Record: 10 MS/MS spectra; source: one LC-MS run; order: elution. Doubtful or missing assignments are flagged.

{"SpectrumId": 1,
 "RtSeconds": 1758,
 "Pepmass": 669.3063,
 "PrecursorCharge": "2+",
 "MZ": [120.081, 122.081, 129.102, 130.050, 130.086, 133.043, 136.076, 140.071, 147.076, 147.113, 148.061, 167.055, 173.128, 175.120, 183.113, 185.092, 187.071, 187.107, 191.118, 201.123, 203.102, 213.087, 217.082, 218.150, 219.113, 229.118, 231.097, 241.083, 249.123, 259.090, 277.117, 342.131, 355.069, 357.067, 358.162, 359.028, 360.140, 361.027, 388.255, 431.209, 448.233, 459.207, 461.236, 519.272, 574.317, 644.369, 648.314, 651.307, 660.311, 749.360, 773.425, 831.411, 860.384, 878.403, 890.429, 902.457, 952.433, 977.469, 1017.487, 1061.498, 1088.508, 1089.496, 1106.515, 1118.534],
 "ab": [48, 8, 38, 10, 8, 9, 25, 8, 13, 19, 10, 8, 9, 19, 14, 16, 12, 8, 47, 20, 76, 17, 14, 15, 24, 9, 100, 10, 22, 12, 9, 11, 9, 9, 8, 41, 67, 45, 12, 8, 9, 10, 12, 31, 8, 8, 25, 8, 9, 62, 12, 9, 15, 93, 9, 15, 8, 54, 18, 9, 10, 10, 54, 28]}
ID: TEEVETEAC[+57.0215]LR selected as M+1, probability 0.99
Matched intensity: 52%
Peak annotations:
mz,ion
133.043,C(cam) immonium
175.120,y1+
201.123,int EV-CO
203.102,a2+
213.087,b2-H2O+
229.118,int EV
231.097,b2+
241.083,int EE-H2O
259.090,int EE
342.131,b3-H2O+
358.162,int EEV
360.140,b3+
431.209,y3-NH3+
448.233,y3+
459.207,b4+
519.272,y4+
648.314,y5+
749.360,y6+
878.403,y7+
977.469,y8+
1088.508,y9-H2O+
1089.496,y9-NH3+
1106.515,y9+

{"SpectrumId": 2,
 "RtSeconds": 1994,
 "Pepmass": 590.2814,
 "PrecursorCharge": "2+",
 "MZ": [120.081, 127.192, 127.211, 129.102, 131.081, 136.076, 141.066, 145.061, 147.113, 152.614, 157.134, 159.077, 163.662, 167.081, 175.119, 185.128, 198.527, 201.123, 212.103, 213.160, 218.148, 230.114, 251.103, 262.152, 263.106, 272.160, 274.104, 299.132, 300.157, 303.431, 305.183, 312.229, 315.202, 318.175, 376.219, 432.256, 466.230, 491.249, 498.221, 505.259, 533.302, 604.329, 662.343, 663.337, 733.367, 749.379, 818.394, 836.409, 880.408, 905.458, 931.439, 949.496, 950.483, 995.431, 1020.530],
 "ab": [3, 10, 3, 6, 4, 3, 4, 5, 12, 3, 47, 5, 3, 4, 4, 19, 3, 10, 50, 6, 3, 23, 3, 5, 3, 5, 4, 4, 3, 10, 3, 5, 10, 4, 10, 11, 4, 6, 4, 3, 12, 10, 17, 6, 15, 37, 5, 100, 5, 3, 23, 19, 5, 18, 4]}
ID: AIDLM[+15.9949]DEASAK, probability 0.95
Matched intensity: 40%
Peak annotations:
mz,ion
129.102,y1-H2O+
147.113,y1+
157.134,a2+
185.128,b2+
201.123,y2-NH3+
212.103,int ASA-H2O
218.148,y2+
230.114,int ASA
272.160,a3+
300.157,b3+
305.183,y3+
376.219,y4+
498.221,y9++
505.259,y5+
880.408,y8+
931.439,y9-CH4SO+
995.431,y9+

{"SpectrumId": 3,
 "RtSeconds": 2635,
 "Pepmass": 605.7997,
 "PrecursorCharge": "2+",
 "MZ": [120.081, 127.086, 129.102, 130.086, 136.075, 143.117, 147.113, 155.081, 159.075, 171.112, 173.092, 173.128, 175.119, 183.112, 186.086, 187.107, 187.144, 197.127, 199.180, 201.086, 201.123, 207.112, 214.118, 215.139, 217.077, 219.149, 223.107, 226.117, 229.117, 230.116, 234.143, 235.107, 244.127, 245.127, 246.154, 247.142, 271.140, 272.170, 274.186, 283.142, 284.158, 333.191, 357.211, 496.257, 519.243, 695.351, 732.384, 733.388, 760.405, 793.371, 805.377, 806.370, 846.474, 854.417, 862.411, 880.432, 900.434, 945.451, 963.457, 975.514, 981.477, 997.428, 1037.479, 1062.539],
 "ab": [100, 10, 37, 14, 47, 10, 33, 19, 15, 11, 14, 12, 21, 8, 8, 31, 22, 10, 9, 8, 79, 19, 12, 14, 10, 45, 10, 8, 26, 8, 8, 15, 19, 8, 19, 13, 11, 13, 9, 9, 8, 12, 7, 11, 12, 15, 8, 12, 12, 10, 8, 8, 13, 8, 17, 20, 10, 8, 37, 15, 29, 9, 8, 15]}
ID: DLTGQAQYWK selected as M+1, probability 0.99
Matched intensity: 33%
Peak annotations:
mz,ion
129.102,y1-H2O+
130.086,y1-NH3+
136.075,Y immonium
147.113,y1+
201.123,a2+
229.117,b2+
333.191,y2+
496.257,y3+
695.351,y5+
806.370,y6-NH3+
880.432,y7+
963.457,y8-H2O+
981.477,y8+

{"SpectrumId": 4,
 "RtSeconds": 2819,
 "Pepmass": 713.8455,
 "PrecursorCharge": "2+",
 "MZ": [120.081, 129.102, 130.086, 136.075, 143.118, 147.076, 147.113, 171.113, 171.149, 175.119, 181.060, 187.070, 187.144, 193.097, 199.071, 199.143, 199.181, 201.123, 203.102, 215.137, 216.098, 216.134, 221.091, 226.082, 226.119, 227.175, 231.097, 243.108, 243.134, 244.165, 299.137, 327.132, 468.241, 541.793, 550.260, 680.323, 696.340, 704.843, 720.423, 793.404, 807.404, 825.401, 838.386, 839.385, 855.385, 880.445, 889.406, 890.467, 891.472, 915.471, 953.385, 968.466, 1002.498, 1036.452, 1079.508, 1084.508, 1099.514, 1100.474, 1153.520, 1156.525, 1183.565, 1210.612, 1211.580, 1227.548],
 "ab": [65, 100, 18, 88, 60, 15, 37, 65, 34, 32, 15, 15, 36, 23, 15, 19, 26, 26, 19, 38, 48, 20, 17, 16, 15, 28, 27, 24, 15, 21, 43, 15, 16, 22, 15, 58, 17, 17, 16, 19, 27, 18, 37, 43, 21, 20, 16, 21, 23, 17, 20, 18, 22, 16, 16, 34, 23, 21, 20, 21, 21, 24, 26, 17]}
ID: AVVDTM[+15.9949]LPDYASK selected as M+1, probability 0.90
Matched intensity: 31%
Peak annotations:
mz,ion
129.102,y1-H2O+
130.086,y1-NH3+
136.075,Y immonium
143.118,a2+
147.113,y1+
171.113,b2+
216.134,y2-H2O+
468.241,y4+
680.323,y6+
704.843,precursor-NH3++
793.404,y7+
825.401,b8-H2O+
1156.525,y10+

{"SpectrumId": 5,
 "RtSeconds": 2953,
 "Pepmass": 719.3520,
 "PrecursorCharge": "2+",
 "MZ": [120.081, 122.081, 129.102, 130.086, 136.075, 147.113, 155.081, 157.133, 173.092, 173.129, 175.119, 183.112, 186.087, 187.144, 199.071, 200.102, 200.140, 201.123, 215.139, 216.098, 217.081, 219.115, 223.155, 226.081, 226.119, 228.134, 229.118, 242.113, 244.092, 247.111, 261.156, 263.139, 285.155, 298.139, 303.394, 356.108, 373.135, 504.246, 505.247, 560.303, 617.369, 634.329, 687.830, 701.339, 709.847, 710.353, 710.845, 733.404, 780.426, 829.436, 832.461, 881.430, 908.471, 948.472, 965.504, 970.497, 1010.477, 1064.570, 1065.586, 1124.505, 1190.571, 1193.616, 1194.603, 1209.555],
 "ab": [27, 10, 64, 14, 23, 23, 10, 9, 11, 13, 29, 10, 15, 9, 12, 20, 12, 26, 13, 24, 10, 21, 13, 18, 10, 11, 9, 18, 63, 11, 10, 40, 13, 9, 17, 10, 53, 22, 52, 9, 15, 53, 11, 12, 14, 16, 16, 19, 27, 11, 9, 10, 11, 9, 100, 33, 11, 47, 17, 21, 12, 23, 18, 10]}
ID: NEEVGQYTELVR selected as M+1, probability 0.99
Matched intensity: 36%
Peak annotations:
mz,ion
136.075,Y immonium
175.119,y1+
216.098,a2+
226.081,b2-H2O+
244.092,b2+
285.155,int VGQ
356.108,b3-NH3+
373.135,b3+
709.847,precursor-H2O++
710.353,precursor-H2O++ isotope
780.426,y6+
948.472,y8-NH3+
965.504,y8+
1064.570,y9+
1193.616,y10+

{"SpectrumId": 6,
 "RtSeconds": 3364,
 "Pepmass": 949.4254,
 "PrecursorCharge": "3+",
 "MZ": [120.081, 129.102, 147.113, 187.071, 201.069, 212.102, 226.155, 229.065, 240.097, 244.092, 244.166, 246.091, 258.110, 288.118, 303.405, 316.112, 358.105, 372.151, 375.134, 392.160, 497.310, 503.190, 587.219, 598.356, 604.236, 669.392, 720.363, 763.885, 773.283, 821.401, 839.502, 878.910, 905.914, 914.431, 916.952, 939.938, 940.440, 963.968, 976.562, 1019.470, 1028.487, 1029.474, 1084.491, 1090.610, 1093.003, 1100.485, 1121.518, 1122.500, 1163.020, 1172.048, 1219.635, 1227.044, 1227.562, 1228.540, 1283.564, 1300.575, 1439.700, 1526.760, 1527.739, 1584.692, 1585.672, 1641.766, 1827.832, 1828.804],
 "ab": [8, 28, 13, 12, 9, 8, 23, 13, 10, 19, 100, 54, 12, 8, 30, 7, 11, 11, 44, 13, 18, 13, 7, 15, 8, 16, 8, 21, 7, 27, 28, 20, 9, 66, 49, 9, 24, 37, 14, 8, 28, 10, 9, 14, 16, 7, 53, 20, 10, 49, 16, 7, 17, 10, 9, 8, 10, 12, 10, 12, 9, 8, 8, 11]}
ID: MNEQTGEEVADDSGYENHGLATGPVPK selected as M+1, probability 0.99
Matched intensity: 79%
Peak annotations:
mz,ion
129.102,y1-H2O+
147.113,y1+
187.071,int GE
226.155,y2-H2O+
229.065,b2-NH3+
240.097,int EQ-H2O
244.092,int NE
244.166,y2+
246.091,b2+
258.110,int EQ
288.118,int TGE
316.112,int GEE
358.105,b3-NH3+
372.151,int NEQ
375.134,b3+
497.310,y5+
503.190,b4+
587.219,b5-NH3+
598.356,y6+
604.236,b5+
669.392,y7+
720.363,y14++
763.885,y15++
773.283,b7-NH3+
821.401,y16++
839.502,y9+
878.910,y17++
905.914,y18-NH3++
914.431,y18++
963.968,y19++
976.562,y10+
1019.470,y20-H2O++
1028.487,y20++
1084.491,y21-NH3++
1090.610,y11+
1093.003,y21++
1121.518,y22++
1163.020,y23-H2O++
1172.048,y23++
1219.635,y12+
1227.044,y24-H2O++
1227.562,y24-NH3++
1300.575,y25++
1439.700,y14+
1526.760,y15+
1641.766,y16+
1827.832,y18+

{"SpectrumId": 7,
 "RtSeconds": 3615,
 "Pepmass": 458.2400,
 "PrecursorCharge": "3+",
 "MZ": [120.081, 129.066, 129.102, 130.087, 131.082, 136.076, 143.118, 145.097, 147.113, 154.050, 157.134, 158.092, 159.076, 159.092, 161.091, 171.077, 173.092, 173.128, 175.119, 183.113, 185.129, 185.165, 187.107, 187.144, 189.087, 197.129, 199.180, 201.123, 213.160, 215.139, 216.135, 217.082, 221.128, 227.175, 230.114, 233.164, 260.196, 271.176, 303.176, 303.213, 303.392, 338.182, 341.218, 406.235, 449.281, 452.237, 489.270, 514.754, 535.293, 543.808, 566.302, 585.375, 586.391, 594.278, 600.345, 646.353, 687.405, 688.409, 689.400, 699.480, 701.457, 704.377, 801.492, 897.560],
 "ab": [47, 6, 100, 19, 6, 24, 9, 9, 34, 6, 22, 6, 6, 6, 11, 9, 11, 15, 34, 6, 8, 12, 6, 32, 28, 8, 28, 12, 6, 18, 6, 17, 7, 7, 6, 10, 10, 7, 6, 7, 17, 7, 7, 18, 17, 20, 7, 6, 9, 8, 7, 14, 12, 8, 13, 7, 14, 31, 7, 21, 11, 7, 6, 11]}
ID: KEGC[+57.0215]SEILNPPK selected as M+1, probability 0.30; NSTKGTFFDNLK selected as M+1, probability 0.05
Different peptides fit this precursor.
Peak annotations, taking the likeliest candidate:
mz,ion
129.102,y1-H2O+
130.087,y1-NH3+
147.113,y1+
341.218,y3+

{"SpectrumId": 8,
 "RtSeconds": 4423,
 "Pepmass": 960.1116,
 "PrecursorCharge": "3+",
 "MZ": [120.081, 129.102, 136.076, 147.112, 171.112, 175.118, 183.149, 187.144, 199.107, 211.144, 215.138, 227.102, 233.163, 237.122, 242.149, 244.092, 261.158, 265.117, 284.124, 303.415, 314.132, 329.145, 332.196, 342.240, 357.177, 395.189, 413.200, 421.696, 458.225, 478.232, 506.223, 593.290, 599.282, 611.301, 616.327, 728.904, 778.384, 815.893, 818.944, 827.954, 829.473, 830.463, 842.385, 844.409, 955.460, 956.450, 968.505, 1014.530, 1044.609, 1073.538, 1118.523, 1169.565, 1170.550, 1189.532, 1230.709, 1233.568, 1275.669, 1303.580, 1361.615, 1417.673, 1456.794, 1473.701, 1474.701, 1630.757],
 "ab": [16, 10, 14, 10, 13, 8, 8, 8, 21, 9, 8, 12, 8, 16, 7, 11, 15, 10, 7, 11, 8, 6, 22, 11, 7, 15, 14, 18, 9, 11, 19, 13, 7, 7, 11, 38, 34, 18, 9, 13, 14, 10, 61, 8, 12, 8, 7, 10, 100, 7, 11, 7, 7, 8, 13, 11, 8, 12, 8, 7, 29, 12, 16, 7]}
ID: GSAPDSTTGQEGTITLQDYLPEM[+15.9949]FFR selected as M+1, probability 0.70; GSAPDSTTGQ[+0.9840]EGTITLQDYLPEM[+15.9949]FFR, probability 0.15
The 1 Da shift has two readings: isotope or deamidation.
Peak annotations, taking the likeliest candidate:
mz,ion
120.081,F immonium
136.076,Y immonium
175.118,y1+
284.124,int APD
357.177,int LQD
421.696,y6++
458.225,int TLQD
778.384,y6-CH4SO+
842.385,y6+
955.460,y7+
1118.523,y8+
1169.565,y9-CH4SO+
1233.568,y9+
1361.615,y10+
1474.701,y11+

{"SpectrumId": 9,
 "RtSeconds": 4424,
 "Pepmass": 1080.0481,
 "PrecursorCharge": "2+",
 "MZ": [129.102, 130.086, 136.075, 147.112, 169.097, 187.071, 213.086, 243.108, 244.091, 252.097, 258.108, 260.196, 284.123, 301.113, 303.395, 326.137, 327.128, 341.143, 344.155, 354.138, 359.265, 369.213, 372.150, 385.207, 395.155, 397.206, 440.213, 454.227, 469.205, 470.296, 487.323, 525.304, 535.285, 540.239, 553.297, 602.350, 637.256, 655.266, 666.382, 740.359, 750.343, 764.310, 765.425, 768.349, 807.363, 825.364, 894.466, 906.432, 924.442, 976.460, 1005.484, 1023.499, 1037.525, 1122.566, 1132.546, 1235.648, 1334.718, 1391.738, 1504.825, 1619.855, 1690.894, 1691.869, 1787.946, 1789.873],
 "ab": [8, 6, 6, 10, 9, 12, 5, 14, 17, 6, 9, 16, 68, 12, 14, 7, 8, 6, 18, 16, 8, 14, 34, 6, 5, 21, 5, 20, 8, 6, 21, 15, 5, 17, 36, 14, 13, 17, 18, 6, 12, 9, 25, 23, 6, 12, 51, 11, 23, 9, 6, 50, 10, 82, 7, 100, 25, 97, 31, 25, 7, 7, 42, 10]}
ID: unassigned

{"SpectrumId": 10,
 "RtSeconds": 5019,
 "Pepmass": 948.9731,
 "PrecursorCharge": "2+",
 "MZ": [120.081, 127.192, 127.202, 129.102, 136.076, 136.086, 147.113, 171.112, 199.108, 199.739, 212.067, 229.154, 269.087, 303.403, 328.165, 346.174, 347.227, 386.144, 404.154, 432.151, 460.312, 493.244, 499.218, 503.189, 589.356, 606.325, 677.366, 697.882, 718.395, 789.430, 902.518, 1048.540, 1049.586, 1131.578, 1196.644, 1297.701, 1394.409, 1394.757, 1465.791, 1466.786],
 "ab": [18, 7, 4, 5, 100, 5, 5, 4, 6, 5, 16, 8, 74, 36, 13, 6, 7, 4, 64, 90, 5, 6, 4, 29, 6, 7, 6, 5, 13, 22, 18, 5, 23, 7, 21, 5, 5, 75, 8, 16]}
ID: N[-17.0265]NGYAPTFFLAEELTVK, probability 0.35; NN[-17.0265]GYAPTFFLAEELTVK, probability 0.35
The fragments leave the site open.
Peak annotations, taking the likeliest candidate:
mz,ion
120.081,F immonium
129.102,y1-H2O+
136.076,Y immonium
147.113,y1+
171.112,int PT-CO
199.108,int PT
212.067,b2+
229.154,y2-NH3+
269.087,b3+
328.165,int PTF-H2O
346.174,int PTF
347.227,y3+
404.154,a4+
432.151,b4+
460.312,y4+
493.244,int PTFF
503.189,b5+
589.356,y5+
606.325,int PTFFL
677.366,int PTFFLA
697.882,y12++
718.395,y6+
789.430,y7+
902.518,y8+
1049.586,y9+
1196.644,y10+
1297.701,y11+
1394.757,y12+
1465.791,y13+

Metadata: Digestion: trypsin. These are HCD spectra.